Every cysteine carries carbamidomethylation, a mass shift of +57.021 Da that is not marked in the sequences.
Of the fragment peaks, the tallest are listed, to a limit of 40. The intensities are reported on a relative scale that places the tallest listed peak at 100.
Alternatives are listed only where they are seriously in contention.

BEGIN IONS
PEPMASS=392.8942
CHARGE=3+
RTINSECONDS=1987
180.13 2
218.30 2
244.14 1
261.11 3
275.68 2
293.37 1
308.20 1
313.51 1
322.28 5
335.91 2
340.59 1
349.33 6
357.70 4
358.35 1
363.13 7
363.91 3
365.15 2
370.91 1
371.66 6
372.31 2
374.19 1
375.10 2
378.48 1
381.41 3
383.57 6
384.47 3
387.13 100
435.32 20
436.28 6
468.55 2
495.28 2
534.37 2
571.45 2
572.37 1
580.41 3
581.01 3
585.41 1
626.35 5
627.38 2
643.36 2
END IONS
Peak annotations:
371.66,b6(2+)
387.13,p-H2O(3+)
435.32,y3
436.28,y3 M+1
468.55,y7(2+)
Candidate sequences:
  QIRNMVIFR: good, 95%
Calculated monoisotopic mass: 1175.6597 Da; Precursor mass error: +0.9 ppm; Bonds covered: 2 of 8; Precursor neutral mass: 1175.661 Da; Order taken from the database: Q1-I2, R3-V6, I7-R9

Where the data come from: Recorded for this sample: run type: standard; material: synthetic tryptic peptide pool. Data were collected with CID fragmentation on Orbitrap Fusion ETD. Fragment tolerance: 0.5 m/z. Sample: chemically synthesised peptides.